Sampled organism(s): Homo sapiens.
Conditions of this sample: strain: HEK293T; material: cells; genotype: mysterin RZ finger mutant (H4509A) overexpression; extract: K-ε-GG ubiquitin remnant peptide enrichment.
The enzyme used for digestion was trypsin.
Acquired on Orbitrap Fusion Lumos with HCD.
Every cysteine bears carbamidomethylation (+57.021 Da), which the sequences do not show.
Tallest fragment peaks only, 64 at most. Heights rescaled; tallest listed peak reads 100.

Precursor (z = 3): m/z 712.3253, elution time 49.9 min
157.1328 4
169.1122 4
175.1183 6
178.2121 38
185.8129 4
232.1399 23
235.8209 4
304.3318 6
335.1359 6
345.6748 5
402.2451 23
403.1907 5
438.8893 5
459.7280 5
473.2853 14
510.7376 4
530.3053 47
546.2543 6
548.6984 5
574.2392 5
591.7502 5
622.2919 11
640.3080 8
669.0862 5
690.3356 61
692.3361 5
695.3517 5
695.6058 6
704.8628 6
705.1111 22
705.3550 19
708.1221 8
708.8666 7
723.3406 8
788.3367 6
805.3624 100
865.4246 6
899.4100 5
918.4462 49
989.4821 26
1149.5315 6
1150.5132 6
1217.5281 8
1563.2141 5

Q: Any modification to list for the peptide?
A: Yes, this peptide has a diglycine remnant of ubiquitin on K5.

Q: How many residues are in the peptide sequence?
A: It contains 20 residues.

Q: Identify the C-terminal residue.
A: R = arginine.

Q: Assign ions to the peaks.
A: 175.1183 -> y1, 232.1399 -> y2, 402.2451 -> y4, 473.2853 -> y5, 530.3053 -> y6, 690.3356 -> y7, 345.6748 -> y7^2+, 805.3624 -> y8, 403.1907 -> y8^2+, 918.4462 -> y9, 459.7280 -> y9^2+, 989.4821 -> y10, 1149.5315 -> y11, 640.3080 -> b5, 899.4100 -> b8, 1217.5281 -> b11, 788.3367 -> y8-NH3, 622.2919 -> b5-H2O, 723.3406 -> b6-H2O

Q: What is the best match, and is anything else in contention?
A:
  EGPNK(gg)TGTSCALDCGAGIGR [high]

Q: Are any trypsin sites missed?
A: No, none.

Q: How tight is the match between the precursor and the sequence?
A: A theoretical m/z of 712.3250 puts the error at +0.4 ppm.